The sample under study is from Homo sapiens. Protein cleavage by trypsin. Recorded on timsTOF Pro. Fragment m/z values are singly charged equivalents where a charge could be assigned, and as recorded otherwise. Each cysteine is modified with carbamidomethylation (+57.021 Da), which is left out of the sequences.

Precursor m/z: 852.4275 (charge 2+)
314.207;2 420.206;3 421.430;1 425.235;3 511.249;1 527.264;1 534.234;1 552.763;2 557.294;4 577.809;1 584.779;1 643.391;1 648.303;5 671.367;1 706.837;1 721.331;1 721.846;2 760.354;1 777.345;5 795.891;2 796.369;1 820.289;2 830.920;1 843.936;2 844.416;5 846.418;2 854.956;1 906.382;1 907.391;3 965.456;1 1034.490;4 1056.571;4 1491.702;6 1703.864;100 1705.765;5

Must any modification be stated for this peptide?
No modifications to list.

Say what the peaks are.
420.206 → y4
648.303 → y6
777.345 → y7
906.382 → y8
1034.490 → y9
1491.702 → y13
795.891 → y14^2+
314.207 → b3
557.294 → b5
1056.571 → b9
425.235 → b4-H2O
1703.864 → precursor

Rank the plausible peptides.
#1 LVTENLKEEPMESGK: 99%

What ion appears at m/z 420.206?
Ion y4 is the peak at m/z 420.206: the last 4 residues (ESGK), charge 1+.

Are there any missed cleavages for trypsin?
1, C-terminal to K7.

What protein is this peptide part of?
Anoctamin-10 (ANO10, Q9NW15), residues 642 to 656.

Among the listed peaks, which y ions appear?
y4, y6, y7, y8, y9, y13 and y14.